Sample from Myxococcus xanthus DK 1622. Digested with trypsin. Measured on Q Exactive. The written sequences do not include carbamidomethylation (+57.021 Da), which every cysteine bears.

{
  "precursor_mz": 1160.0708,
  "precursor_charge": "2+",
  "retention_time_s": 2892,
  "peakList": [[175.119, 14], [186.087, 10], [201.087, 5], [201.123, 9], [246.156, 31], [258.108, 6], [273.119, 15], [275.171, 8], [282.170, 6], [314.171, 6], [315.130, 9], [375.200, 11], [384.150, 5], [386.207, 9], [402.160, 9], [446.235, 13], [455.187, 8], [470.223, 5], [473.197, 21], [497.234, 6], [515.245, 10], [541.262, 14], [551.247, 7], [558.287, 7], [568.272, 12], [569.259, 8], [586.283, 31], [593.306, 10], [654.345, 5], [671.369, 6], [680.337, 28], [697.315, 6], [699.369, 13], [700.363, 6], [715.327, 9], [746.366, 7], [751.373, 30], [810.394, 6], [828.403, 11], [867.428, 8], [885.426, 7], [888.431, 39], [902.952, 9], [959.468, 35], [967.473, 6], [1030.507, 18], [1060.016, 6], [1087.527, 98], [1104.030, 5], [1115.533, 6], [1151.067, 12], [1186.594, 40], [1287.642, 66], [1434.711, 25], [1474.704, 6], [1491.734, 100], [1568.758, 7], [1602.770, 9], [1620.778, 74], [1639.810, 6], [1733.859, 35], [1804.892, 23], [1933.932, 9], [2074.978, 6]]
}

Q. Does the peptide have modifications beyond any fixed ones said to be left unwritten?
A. No modifications to list.

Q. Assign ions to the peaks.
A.
  175.119 y1 +R
  246.156 y2 +A
  375.200 y3 +E
  446.235 y4 +A
  593.306 y5 +F
  680.337 y6 +S
  751.373 y7 +A
  888.431 y8 +H
  959.468 y9 +A
  1030.507 y10 +A
  1087.527 y11 +G
  1186.594 y12 +V
  1287.642 y13 +T
  1434.711 y14 +F
  1491.734 y15 +G
  746.366 y15++
  1620.778 y16 +E
  1733.859 y17 +L
  867.428 y17++
  1804.892 y18 +A
  902.952 y18++
  1933.932 y19 +E
  967.473 y19++
  1060.016 y21++ +GQ
  201.123 b2 +LS
  386.207 b4 +GQ
  515.245 b5 +E
  586.283 b6 +A
  699.369 b7 +L
  828.403 b8 +E
  885.426 b9 +G
  1568.758 b16
  1639.810 b17 +A
  1474.704 y15-NH3
  1602.770 y16-H2O
  497.234 b5-H2O
  568.272 b6-H2O
  569.259 b6-NH3
  810.394 b8-H2O
  1115.533 b11-H2O
  558.287 a6
  671.369 a7
  1151.067 precursor-H2O++
  186.087 int. GQ
  201.087 int. EA
  258.108 int. QE
  273.119 int. SGQ
  314.171 int. EAL
  315.130 int. GQE
  402.160 int. SGQE

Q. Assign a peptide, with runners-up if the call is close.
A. LSGQEALEGFTVGAAHASFAEAR
ID confidence: very strong, 99%

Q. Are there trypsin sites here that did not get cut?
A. Missed sites: 0.